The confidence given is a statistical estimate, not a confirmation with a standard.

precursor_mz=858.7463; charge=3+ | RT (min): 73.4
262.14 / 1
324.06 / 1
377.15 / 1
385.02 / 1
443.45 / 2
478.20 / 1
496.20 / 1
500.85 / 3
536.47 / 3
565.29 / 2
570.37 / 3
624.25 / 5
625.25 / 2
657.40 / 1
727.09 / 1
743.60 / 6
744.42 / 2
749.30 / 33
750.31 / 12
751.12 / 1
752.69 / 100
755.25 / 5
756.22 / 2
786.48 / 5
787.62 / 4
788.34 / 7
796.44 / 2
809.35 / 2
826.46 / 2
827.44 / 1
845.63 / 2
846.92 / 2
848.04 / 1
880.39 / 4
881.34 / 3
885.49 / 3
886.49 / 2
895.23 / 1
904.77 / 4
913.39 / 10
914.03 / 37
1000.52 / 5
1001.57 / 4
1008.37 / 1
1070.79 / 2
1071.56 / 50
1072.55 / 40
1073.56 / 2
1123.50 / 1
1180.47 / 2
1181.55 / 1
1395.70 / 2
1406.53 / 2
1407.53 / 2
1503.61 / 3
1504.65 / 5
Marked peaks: y2 = 262.14, y7 = 749.30, y8 = 880.39, y11 = 1180.47, y13 = 1406.53, y14 = 1503.61, y14(2+) = 752.69, b3 = 570.37, b4 = 657.40, b5 = 786.48, b6 = 885.49, b7 = 1000.52, b7(2+) = 500.85, b8 = 1071.56, b15(2+) = 913.39, y7 13C = 750.31, y8 13C = 881.34, b6 13C = 886.49, b8 13C = 1072.55, y11 13C = 1181.55
Top candidate: (tmt)-VQISEVDAPPEGDQMPSSTDSR, probability 99%
Molecular formula: C103[13C]4H173N28[15N]O42S; Mass error: +2.0 ppm; Share of listed intensity explained: 70%; Bonds covered: 11 of 21; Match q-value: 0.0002; Protein: Ras association domain-containing protein 2 (RASSF2, P50749); Precursor neutral mass: 2573.217 Da; Order not fixed by the main ion series: V1-I3, P10-E11, G12-Q14, P16-D20, S21-R22

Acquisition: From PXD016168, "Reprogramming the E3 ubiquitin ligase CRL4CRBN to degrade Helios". The sample derives from Homo sapiens. The sample: run type: fraction series; strain: Jurkat; material: cells; health: T-cell acute lymphoblastic leukemia cell line; time: 4 hours; tmt channels: vehicle (DMSO) x3, ALV1 1 µM, ALV2 1 µM; fraction: 4. The proteins were cleaved with trypsin. Mass spectrometer Orbitrap Fusion Lumos, fragmentation CID. Low-resolution MS/MS; allow 0.5 m/z on fragment masses.